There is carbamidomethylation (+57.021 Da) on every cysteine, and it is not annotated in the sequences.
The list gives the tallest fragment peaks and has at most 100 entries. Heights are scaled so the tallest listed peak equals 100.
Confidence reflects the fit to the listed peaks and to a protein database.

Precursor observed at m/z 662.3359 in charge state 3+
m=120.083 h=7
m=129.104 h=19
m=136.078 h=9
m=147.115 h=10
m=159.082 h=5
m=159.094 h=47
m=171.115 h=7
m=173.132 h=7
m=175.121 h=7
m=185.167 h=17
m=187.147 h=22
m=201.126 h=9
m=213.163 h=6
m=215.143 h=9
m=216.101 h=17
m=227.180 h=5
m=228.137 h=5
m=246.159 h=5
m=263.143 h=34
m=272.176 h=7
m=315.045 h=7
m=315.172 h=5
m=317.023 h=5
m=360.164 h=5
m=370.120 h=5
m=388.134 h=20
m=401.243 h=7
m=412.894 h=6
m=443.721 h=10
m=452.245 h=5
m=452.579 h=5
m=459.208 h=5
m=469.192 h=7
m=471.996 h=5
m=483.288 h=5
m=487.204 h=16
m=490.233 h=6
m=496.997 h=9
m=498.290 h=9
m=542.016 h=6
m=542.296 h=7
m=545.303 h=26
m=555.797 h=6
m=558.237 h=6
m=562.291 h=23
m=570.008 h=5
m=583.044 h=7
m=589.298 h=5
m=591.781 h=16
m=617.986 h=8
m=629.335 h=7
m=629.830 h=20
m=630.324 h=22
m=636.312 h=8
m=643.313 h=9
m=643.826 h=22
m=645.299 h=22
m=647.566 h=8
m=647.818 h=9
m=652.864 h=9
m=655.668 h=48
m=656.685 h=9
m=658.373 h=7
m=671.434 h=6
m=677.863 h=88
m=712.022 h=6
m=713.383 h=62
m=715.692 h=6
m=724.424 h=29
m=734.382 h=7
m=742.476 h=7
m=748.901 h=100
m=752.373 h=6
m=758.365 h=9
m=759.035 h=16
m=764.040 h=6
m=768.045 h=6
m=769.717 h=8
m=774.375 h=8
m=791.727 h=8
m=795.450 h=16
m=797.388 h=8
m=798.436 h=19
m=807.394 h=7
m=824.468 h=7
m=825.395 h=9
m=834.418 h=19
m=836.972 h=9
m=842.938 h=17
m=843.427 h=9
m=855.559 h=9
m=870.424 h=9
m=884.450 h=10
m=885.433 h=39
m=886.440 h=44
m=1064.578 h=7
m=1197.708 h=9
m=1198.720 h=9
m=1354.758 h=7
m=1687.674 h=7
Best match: GTCAVAAPFDTVHIPEATK (high, 99%)
Modifications: only the fixed ones
Calculated mass: 1983.9724 Da
Explained intensity: 28%
Bonds covered: 11 of 18
Residues whose order the peaks leave open: G1-T2, C3-A4, T11-V12, H13-I14, P15-T18
Annotation: 147.115 is y1; 545.303 is y5; 795.450 is y7; 498.290 is y9++; 555.797 is y10++; 629.335 is y11++; 677.863 is y12++; 713.383 is y13++; 748.901 is y14++; 798.436 is y15++; 159.082 is b2; 129.104 is y1-H2O; 120.083 is Imm-F

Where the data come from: Sample origin: Homo sapiens. Fragmentation was done with HCD.